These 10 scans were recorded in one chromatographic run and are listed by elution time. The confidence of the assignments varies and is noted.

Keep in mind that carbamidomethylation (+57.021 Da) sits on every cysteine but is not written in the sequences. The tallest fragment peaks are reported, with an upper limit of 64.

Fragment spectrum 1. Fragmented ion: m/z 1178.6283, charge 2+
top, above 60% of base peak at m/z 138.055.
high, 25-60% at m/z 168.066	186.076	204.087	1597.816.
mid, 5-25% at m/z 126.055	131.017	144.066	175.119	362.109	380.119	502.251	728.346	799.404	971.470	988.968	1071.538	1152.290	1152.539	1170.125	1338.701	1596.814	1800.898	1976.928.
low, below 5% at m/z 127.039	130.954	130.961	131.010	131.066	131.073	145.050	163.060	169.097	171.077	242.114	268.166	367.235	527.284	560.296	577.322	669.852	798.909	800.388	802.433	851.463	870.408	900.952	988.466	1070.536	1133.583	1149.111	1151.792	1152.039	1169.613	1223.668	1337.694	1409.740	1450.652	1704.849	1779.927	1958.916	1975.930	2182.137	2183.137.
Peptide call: VNAPNPQQQRPGAPVPQPPAHR - 60%
Fragment annotation:
y1: 175.119
y5-NH3: 560.296
y5: 577.322
y7: 802.433
b10: 1133.583
p-H2O²⁺: 1169.613
y12: 1223.668
b17: 1779.927
b21: 2182.137
b21 isotope: 2183.137

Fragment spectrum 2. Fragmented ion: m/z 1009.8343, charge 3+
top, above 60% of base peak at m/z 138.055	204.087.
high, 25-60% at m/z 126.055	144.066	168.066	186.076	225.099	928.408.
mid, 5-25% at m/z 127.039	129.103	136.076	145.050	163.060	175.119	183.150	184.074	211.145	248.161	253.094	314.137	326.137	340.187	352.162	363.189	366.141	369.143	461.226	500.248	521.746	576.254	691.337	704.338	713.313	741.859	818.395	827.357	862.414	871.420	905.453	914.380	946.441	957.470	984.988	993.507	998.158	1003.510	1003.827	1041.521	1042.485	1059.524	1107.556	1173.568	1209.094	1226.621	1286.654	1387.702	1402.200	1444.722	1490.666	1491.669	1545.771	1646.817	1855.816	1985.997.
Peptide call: HSHVDHNSKPLETTGTLNLNQGFHDTK - 99%
Fragment annotation:
y1-H2O: 129.103
b2: 225.099
y2: 248.161
internal-PLE: 340.187
internal-HVD: 352.162
y3: 363.189
b4: 461.226
y4: 500.248
b9²⁺: 521.746
b5: 576.254
b12²⁺: 691.337
y6: 704.338
b6: 713.313
b13²⁺: 741.859
b7: 827.357
b16-H2O²⁺: 862.414
b16²⁺: 871.420
b8: 914.380
y8: 946.441
b18²⁺: 984.988
y18²⁺: 993.507
p-H2O³⁺: 1003.827
b19²⁺: 1041.521
b9: 1042.485
y9: 1059.524
y10: 1173.568
y22²⁺: 1226.621
y11: 1286.654
y12: 1387.702
y25²⁺: 1402.200
y13: 1444.722
y14: 1545.771
y15: 1646.817
y18: 1985.997

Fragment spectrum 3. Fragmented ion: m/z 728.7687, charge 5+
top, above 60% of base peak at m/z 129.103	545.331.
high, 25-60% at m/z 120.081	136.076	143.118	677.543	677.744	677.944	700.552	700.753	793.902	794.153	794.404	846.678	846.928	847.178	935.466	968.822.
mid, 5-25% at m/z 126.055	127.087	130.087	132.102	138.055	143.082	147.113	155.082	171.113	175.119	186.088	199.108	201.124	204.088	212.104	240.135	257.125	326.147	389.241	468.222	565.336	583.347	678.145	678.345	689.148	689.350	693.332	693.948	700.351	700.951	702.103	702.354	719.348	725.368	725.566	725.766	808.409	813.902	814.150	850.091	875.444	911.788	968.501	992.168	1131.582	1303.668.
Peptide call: AAGGPGGPTAVANAYSTGRGGVATSHATAYGGPRPDEKL - 90%
Fragment annotation:
y1: 132.102
imm. Y: 136.076
b2: 143.082
internal-AGG: 186.088
internal-GGP: 212.104
b4: 257.125
internal-TSH: 326.147
y3: 389.241
b7: 468.222
y37⁵⁺: 700.351
y37⁵⁺ isotope: 700.552
y37⁵⁺ 2nd isotope: 700.753
y37⁵⁺ 3rd isotope: 700.951
b10-H2O: 719.348
p-NH3⁵⁺: 725.368
p-NH3⁵⁺ isotope: 725.566
p-NH3⁵⁺ 2nd isotope: 725.766
y25³⁺: 850.091
y27³⁺: 911.788
b22²⁺: 935.466
y30³⁺: 992.168
y10: 1131.582
y12: 1303.668

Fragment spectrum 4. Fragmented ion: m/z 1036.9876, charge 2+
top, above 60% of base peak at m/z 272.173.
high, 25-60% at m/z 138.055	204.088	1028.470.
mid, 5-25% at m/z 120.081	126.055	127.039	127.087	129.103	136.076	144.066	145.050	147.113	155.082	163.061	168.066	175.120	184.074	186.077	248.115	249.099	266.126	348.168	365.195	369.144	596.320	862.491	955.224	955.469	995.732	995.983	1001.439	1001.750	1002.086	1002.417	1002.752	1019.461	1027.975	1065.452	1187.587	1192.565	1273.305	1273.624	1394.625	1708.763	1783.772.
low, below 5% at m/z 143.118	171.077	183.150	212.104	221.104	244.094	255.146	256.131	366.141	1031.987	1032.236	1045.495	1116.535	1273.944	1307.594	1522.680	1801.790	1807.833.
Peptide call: QHVWQSDANSFSVAEDPR - 90%
Fragment annotation:
imm. F: 120.081
y1: 175.120
b2-H2O: 248.115
b2-NH3: 249.099
y2-NH3: 255.146
b2: 266.126
y2: 272.173
b3-NH3: 348.168
b3: 365.195
p-H2O²⁺: 1027.975
p-NH3²⁺: 1028.470
y11: 1192.565
y12: 1307.594
y13: 1394.625
y14: 1522.680
y15: 1708.763
b16-H2O: 1783.772
b16: 1801.790
y16: 1807.833

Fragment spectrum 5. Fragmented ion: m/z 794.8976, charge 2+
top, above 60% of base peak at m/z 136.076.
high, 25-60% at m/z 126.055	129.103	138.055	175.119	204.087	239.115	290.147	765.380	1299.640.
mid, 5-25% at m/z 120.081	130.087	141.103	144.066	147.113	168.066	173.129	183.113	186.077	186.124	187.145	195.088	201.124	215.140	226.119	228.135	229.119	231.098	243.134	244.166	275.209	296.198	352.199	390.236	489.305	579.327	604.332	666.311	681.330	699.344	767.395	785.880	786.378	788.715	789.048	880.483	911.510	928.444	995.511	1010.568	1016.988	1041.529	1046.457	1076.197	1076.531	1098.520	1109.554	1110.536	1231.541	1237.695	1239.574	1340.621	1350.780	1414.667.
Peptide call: AGVLGQMEELRDDR - 90%
Fragment annotation:
y1: 175.119
b3: 228.135
y2: 290.147
y11²⁺: 681.330
b8: 786.378
y8-NH3: 1046.457
y10-NH3: 1231.541
b12: 1299.640
b13: 1414.667

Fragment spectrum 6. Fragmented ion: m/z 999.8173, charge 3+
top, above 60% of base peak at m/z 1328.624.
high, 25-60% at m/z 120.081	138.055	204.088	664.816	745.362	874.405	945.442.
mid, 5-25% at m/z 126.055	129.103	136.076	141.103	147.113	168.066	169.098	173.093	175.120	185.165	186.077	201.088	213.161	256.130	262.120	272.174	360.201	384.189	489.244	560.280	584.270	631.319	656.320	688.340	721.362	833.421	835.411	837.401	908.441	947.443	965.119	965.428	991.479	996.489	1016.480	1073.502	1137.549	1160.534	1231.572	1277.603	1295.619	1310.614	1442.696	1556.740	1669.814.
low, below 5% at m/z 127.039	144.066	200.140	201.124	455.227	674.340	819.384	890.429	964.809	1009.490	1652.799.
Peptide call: LVTSDGTYATQSAFNLPASGAAEGGAAEGGAR - 99%
Fragment annotation:
imm. F: 120.081
imm. Y: 136.076
internal-PA-CO: 141.103
internal-PA: 169.098
internal-AT: 173.093
y1: 175.120
a2: 185.165
internal-AE: 201.088
internal-VT: 201.124
b2: 213.161
internal-PAS: 256.130
internal-FN: 262.120
y4: 360.201
internal-PASGA: 384.189
internal-PASGAA: 455.227
y5: 489.244
y6: 560.280
y7: 631.319
y16²⁺: 664.816
b7: 674.340
y8: 688.340
y17²⁺: 721.362
y9: 745.362
b8-H2O: 819.384
b8: 837.401
y10: 874.405
b9-H2O: 890.429
b9: 908.441
y11: 945.442
b10-H2O: 991.479
b10: 1009.490
y12: 1016.480
y13: 1073.502
b11: 1137.549
y14: 1160.534
y15: 1231.572
b13-H2O: 1277.603
b13: 1295.619
y16-H2O: 1310.614
y16: 1328.624
b14: 1442.696
b15: 1556.740
b16-NH3: 1652.799
b16: 1669.814

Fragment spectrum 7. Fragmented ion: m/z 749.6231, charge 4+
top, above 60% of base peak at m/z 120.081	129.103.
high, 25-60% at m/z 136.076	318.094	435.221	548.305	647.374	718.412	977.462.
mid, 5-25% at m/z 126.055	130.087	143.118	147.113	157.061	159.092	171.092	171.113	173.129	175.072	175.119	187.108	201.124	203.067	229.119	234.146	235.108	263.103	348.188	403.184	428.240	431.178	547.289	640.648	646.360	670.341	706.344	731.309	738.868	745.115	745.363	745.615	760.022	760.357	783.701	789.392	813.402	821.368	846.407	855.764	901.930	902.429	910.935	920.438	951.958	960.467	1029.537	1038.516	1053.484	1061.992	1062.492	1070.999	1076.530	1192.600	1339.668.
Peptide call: SDDIKFDVGVVENTHFYSSHAVISNSK - 99%
Fragment annotation:
imm. F: 120.081
y1-H2O: 129.103
y1-NH3: 130.087
imm. Y: 136.076
internal-AV-CO: 143.118
y1: 147.113
internal-AV: 171.113
internal-IS-CO: 173.129
a2: 175.072
internal-IS: 201.124
b2: 203.067
internal-DI: 229.119
y2: 234.146
internal-FD-CO: 235.108
internal-FD: 263.103
b3: 318.094
y3: 348.188
a4: 403.184
y8²⁺: 428.240
b4: 431.178
y4: 435.221
y5: 548.305
y17³⁺: 640.648
y6: 647.374
y12²⁺: 670.341
b6: 706.344
y7: 718.412
y13²⁺: 738.868
p-H2O⁴⁺: 745.115
p-NH3⁴⁺: 745.363
p-NH3⁴⁺ isotope: 745.615
b20³⁺: 760.022
b20³⁺ isotope: 760.357
b21³⁺: 783.701
y14²⁺: 789.392
b7: 821.368
y15²⁺: 846.407
y23³⁺: 855.764
y16-H2O²⁺: 901.930
b16²⁺: 902.429
y16²⁺: 910.935
b8: 920.438
y17-NH3²⁺: 951.958
y17²⁺: 960.467
b9: 977.462
y10: 1029.537
y19²⁺: 1038.516
b19-H2O²⁺: 1061.992
b19-NH3²⁺: 1062.492
b19²⁺: 1070.999
b10: 1076.530
y11: 1192.600
y12: 1339.668

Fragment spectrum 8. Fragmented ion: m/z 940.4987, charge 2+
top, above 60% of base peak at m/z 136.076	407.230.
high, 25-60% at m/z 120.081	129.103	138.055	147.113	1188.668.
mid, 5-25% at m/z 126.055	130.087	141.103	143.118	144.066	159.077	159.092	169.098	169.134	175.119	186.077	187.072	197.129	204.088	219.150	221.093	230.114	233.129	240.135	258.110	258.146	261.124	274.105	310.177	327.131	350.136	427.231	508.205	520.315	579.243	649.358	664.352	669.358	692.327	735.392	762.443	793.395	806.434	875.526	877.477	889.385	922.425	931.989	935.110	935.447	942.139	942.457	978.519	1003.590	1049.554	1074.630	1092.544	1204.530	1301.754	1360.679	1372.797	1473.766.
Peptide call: YGESAALNAQLIEIPYK - 99%
Fragment annotation:
y1-H2O: 129.103
y1-NH3: 130.087
imm. Y: 136.076
y1: 147.113
internal-SA: 159.077
internal-GE: 187.072
b2: 221.093
internal-SAA: 230.114
internal-PY-CO: 233.129
internal-PY: 261.124
internal-GES: 274.105
y2: 310.177
b3: 350.136
y3: 407.230
internal-LNAQ: 427.231
b5: 508.205
y4: 520.315
b6: 579.243
y5: 649.358
b7: 692.327
y6: 762.443
y7: 875.526
p-NH3²⁺: 931.989
y8: 1003.590
y9: 1074.630
y10: 1188.668
y11: 1301.754
b13: 1360.679
y12: 1372.797
b14: 1473.766

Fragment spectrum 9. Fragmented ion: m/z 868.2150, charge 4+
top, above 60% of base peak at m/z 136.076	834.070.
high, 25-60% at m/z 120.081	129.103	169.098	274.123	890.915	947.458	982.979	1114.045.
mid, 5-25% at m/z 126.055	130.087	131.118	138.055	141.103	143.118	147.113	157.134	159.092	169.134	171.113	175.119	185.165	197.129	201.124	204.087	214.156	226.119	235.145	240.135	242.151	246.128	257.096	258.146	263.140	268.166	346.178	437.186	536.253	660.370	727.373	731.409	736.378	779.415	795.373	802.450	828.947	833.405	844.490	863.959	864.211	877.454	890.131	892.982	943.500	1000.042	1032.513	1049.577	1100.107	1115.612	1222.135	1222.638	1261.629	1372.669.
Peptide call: KTFPTINPQDETVITQVAEGDKADIDLAVAAAK - 90%
Fragment annotation:
imm. F: 120.081
y1-H2O: 129.103
y1-NH3: 130.087
y1: 147.113
y2-NH3: 201.124
internal-AVA: 242.151
internal-TFP: 346.178
b13-H2O²⁺: 727.373
b13²⁺: 736.378
y16²⁺: 779.415
b7: 802.450
y17²⁺: 828.947
p-NH3⁴⁺: 863.959
p-NH3⁴⁺ isotope: 864.211
y26³⁺: 890.131
y18²⁺: 892.982
y19²⁺: 943.500
y20²⁺: 1000.042
y21²⁺: 1049.577
y22²⁺: 1100.107
y24²⁺: 1222.135
y24²⁺ isotope: 1222.638
b12: 1372.669

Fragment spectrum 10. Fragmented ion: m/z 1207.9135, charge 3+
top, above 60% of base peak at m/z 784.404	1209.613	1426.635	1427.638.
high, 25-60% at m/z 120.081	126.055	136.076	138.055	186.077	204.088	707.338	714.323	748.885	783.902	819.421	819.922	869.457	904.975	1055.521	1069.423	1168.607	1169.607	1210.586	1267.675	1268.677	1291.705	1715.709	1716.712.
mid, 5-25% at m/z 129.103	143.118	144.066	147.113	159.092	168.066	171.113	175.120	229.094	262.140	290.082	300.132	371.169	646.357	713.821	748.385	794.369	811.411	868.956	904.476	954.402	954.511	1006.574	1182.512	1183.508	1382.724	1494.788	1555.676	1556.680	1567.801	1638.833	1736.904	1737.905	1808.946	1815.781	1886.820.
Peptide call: VVESLGHFDALVNNAAVAVCEPFLDCSPSNFDK - 99%
Fragment annotation:
imm. F: 120.081
y1-H2O: 129.103
y1: 147.113
y2: 262.140
internal-NNA: 300.132
internal-NNAA: 371.169
y6: 707.338
y12²⁺: 713.821
y12²⁺ isotope: 714.323
b14²⁺: 748.385
b14²⁺ isotope: 748.885
b15²⁺: 783.902
b15²⁺ isotope: 784.404
y7: 794.369
b16²⁺: 819.421
b16²⁺ isotope: 819.922
b17²⁺: 868.956
b8: 869.457
b18²⁺: 904.476
b18²⁺ isotope: 904.975
y8: 954.402
b10: 1055.521
y9: 1069.423
b11: 1168.607
b11 isotope: 1169.607
y10: 1182.512
y10 isotope: 1183.508
b12: 1267.675
b12 isotope: 1268.677
y12: 1426.635
y12 isotope: 1427.638
y13: 1555.676
y13 isotope: 1556.680
y14: 1715.709
y14 isotope: 1716.712
b17: 1736.904
b17 isotope: 1737.905

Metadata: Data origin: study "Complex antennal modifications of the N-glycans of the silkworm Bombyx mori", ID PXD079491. Biological source: Bombyx mori. Sample details: extract: HILIC glycopeptide enrichment, trypsin in-solution digest. The protein sample was treated with trypsin for digestion. Spectra were acquired by HCD fragmentation; the instrument was Q Exactive HF.